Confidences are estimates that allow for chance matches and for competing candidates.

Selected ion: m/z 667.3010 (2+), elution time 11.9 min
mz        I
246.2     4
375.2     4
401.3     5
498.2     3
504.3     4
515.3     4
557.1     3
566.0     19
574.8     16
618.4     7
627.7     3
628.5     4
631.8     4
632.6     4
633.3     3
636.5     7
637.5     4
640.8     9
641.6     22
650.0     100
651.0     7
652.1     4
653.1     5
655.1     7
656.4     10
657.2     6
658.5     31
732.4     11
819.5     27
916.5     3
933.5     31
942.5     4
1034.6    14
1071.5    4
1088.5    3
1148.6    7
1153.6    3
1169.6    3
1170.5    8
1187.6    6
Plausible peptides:
  ANNTNSNNEEVK (prob. 99%)
Chemical formula: C51H84N18O24
Theoretical neutral mass: 1332.5906 Da
From protein: LPXTG-motif cell wall anchor domain-containing protein (SAMN02745229_03947, A0A1M6FNZ2)
Residues: 97-108
Taxon: Butyrivibrio fibrisolvens
Peak identities: y2 246.2, y3 375.2, b4 401.3, b5-NH3 498.2, y4 504.3, b5 515.3, y10-H2O++ 566.0, y10++ 574.8, y5 618.4, y11++ 631.8, p-H2O++ 658.5, y6 732.4, y7 819.5, y8-NH3 916.5, y8 933.5, b9-NH3 942.5, y9 1034.6, b10-NH3 1071.5, b10 1088.5, y10 1148.6, b11-H2O 1169.6, b11-NH3 1170.5, b11 1187.6

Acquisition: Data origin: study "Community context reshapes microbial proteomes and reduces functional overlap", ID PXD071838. Enzymatic digestion was performed using trypsin. MS/MS fragmentation: CID. Fragments were measured at unit resolution, so match them within 0.5 m/z.